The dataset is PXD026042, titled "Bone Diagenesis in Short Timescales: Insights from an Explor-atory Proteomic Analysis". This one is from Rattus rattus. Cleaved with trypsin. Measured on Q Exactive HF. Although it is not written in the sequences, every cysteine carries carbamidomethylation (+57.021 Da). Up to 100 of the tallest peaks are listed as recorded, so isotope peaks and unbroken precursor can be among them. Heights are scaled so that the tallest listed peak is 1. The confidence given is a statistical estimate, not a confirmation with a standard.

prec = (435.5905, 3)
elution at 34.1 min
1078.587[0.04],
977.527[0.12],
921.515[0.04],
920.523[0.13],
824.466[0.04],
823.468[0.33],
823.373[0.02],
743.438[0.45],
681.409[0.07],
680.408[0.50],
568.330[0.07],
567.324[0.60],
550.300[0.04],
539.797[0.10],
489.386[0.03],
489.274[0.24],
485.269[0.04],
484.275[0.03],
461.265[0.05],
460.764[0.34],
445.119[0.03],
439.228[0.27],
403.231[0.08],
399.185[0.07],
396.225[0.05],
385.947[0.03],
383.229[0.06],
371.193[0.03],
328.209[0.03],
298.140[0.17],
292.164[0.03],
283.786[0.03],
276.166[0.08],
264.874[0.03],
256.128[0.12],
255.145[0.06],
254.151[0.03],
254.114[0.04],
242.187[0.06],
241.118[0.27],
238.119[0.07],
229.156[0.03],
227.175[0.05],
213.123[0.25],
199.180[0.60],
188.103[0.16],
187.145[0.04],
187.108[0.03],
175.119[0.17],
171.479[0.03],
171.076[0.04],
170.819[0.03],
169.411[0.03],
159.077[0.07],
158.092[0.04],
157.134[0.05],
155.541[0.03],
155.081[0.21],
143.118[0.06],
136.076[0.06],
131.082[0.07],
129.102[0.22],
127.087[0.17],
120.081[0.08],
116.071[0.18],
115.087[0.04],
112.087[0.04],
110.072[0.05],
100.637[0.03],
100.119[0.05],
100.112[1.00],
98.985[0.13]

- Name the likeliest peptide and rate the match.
  IITGPE[Methyl]IKYTR - fairly high

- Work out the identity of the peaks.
  112.09: imm(R-NH3); 127.09: internal GP-CO; 131.08: internal TG-CO; 136.08: imm(Y); 155.08: internal GP; 158.09: y1-NH3; 159.08: internal TG; 175.12: y1; 199.18: a2; 213.12: internal PE[Methyl]-CO; 227.18: b2; 238.12: internal TGP-H2O; 241.12: internal PE[Methyl]; 242.19: internal IK; 256.13: internal TGP; 276.17: y2; 292.16: internal KY; 298.14: internal GPE[Methyl]; 399.19: internal TGPE[Methyl]; 403.23: y6-H2O^2; 439.23: y3; 460.76: y7^2; 461.27: y7^2 M+1; 489.27: y8^2; 539.80: y9^2; 550.30: y4-NH3; 567.32: y4; 568.33: y4 M+1; 680.41: y5; 681.41: y5 M+1; 823.47: y6; 824.47: y6 M+1; 920.52: y7; 1078.59: y9

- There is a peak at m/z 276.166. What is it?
  The m/z 276.166 peak is y2, meaning the last 2 residues (TR), charge 1+.

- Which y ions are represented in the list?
  y1, y2, y3, y4, y5, y6, y7, y8 and y9.